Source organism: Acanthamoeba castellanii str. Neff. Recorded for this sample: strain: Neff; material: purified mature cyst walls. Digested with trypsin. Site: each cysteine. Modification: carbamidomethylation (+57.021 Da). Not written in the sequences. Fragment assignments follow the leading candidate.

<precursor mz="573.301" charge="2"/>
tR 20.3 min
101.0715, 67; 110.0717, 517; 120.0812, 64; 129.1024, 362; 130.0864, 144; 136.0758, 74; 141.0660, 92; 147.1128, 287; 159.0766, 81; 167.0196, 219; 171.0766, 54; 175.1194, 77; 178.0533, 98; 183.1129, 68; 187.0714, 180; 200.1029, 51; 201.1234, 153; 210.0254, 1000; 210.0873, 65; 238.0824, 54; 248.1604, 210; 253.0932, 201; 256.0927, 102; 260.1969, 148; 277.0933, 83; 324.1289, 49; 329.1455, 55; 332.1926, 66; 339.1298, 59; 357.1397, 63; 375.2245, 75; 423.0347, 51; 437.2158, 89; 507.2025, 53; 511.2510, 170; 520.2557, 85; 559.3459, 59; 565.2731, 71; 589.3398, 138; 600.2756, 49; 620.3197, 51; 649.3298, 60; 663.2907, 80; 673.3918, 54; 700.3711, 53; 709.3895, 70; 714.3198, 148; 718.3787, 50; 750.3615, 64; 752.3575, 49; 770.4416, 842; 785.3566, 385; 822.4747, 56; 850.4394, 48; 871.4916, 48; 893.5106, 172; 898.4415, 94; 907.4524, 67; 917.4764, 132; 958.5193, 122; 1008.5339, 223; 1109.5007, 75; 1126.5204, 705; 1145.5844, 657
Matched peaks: 110.0717: immonium H; 129.1024: y1-H2O; 130.0864: y1-NH3; 136.0758: immonium Y; 147.1128: y1; 248.1604: y2; 253.0932: b2; 324.1289: b3; 437.2158: b4; 600.2756: b5; 709.3895: y6; 714.3198: b6; 785.3566: b7; 822.4747: y7; 893.5106: y8; 898.4415: b8; 1008.5339: y9
Candidate: HDALYNAITK
Reliability: firm
PTMs: none
Calculated monoisotopic mass: 1144.5877 Da
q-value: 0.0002
Protein match: HAM1-like N-terminal domain-containing protein (ACA1_157970, L8H976)
Location: 694-703
Organism: Acanthamoeba castellanii
Stretches of unproven order: none